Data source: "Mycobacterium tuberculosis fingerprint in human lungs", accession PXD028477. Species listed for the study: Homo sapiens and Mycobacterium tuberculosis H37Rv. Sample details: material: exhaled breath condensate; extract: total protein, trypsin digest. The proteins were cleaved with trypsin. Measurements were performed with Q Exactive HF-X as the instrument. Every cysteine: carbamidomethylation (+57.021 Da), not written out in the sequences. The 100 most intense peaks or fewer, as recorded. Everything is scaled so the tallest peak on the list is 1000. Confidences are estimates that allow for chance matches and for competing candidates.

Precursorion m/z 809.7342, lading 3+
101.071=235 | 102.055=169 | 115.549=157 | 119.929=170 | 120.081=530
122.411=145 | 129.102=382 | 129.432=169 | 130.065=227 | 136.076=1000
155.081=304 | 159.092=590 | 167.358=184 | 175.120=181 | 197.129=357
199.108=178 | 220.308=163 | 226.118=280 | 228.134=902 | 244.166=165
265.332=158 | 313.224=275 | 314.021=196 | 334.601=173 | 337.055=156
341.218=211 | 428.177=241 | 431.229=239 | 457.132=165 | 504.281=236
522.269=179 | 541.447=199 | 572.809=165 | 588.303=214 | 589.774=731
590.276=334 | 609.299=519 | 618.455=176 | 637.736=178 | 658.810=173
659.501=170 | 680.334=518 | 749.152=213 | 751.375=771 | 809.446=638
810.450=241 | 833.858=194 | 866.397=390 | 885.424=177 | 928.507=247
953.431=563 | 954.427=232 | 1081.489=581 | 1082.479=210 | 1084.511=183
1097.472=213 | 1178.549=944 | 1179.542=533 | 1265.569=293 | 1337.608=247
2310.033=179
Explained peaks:
175.120  y1
522.269  y4
609.299  y5
680.334  y6
751.375  y7
866.397  y8
953.431  y9
1081.489  y11
1178.549  y12
589.774  y12^2
1265.569  y13
228.134  b3
341.218  b4
504.281  b5
928.507  b9
313.224  a4
155.081  PG internal
197.129  PV internal
226.118  PGA internal
428.177  PGASD internal
431.229  PVYA internal
102.055  imm(E)
136.076  imm(Y)
590.276  y12^2 iso1
954.427  y9 iso1
1179.542  y12 iso1
Putative peptide: GGLLYVEPVYASPGASDAASSYPR
Probability: 0.99
Alternative assignments: nothing close
Molecular formula: C109H163N27O36 | Calculated monoisotopic mass: 2426.1754 Da | Precursor mass error: +2.2 ppm | Bonds covered: 14 of 23 | Source protein: UPF0182 protein Rv3193c (Rv3193c, P9WFL3) | Residues: 844-867 | Taxon: Mycobacterium tuberculosis | Precursor neutral mass: 2426.181 Da